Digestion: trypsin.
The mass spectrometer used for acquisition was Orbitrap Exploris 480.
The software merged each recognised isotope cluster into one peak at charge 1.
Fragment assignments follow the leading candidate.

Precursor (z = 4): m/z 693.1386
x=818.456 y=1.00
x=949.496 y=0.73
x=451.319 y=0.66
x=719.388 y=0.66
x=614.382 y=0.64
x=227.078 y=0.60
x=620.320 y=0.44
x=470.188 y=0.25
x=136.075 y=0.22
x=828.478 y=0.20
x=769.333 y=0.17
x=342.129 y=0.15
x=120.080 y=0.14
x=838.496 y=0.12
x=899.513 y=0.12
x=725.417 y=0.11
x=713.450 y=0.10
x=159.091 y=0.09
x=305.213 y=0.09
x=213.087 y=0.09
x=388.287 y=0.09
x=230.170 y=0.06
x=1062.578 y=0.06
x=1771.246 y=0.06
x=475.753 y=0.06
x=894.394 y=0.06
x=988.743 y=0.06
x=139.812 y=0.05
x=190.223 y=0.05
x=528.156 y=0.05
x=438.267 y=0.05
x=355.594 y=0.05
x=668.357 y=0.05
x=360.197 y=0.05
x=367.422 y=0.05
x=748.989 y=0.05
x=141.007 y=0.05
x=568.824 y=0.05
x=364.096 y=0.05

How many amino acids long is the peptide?
Number of residues: 19.

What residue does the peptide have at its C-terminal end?
Residue: lysine (K).

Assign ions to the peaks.
136.075: imm Y
213.087: int. PD
305.213: cleaved tag
342.129: int. PDE
451.319: y1
470.188: int. PDEQ
614.382: y2
620.320: b3
713.450: y3
719.388: b4
818.456: b5
828.478: y4
899.513: y5
949.496: b6
1062.578: b7

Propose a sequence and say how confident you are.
{"[TMTpro]-EADVVMILLPDEQIADVYK[TMTpro]": "very high"}